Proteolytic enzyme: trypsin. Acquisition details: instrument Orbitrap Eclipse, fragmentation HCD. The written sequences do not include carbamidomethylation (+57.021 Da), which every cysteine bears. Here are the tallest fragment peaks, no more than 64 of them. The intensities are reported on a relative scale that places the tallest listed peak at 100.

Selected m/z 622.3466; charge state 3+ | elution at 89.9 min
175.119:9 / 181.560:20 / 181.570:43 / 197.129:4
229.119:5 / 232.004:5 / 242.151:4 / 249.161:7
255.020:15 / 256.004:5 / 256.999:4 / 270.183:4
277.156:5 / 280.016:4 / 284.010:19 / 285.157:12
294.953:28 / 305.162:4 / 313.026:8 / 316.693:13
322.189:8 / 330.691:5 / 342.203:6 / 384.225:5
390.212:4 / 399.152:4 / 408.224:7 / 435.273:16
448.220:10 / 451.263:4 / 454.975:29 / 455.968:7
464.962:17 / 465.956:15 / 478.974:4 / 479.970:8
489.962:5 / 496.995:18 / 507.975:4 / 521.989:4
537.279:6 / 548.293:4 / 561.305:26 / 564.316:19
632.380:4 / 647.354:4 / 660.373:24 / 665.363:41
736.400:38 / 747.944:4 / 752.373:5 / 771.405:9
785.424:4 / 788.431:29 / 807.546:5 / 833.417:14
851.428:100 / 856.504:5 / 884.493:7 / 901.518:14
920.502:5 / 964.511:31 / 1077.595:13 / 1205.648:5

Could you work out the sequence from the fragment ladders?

For the precursor at m/z 622.3466 in charge state 3+, the neutral mass is 1864.018 Da.

Stepping through the y ions from the C-terminus, beginning from water plus a proton (19.018):
y1 175.119: +156.101 = R
y2 322.189: +147.070 = F
y3 435.273: +113.084 = L/I
y4 564.316: +129.043 = E
y5 665.363: +101.047 = T
y6 736.400: +71.037 = A
y7 851.428: +115.028 = D
y8 964.511: +113.083 = L/I
y9 1077.595: +113.084 = L/I
y10 1205.648: +128.053 = Q
From the last y ion to the intact peptide (MH+): 659.38 = residues left unassigned

Reading from the N-terminal end, the b series starts at a proton (1.007):
b2 277.156: +276.149 = a mass that would fit L/I + Y
b4 561.305: +284.149 = a mass that would fit Q + R
b5 660.373: +99.068 = V
b6 788.431: +128.058 = Q
b7 901.518: +113.087 = L/I

Partial sequence: {276.149}{284.149}VQLLDATELFR. I and L are not distinguished.

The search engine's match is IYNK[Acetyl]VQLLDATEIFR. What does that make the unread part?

- IY: calculated 276.147, observed 276.149
- NK[Acetyl]: calculated 284.148, observed 284.149
Whole peptide: calculated 1864.009 Da, measured 1864.018.

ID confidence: 0.98
Identified fragments: 175.119 = y_1, 229.119 = int(LD), 242.151 = int(QL), 249.161 = a_2, 270.183 = int(K[Acetyl]V), 277.156 = b_2, 285.157 = int(NK[Acetyl]), 305.162 = y_2-NH3, 322.189 = y_2, 330.691 = b_5^2+, 342.203 = int(LLD), 384.225 = int(NK[Acetyl]V), 435.273 = y_3, 448.220 = int(YNK[Acetyl]), 451.263 = b_7^2+, 561.305 = b_4, 564.316 = y_4, 632.380 = a_5, 647.354 = y_5-H2O, 660.373 = b_5, 665.363 = y_5, 736.400 = y_6, 771.405 = b_6-NH3, 788.431 = b_6, 833.417 = y_7-H2O, 851.428 = y_7, 884.493 = b_7-NH3, 901.518 = b_7, 964.511 = y_8, 1077.595 = y_9, 1205.648 = y_10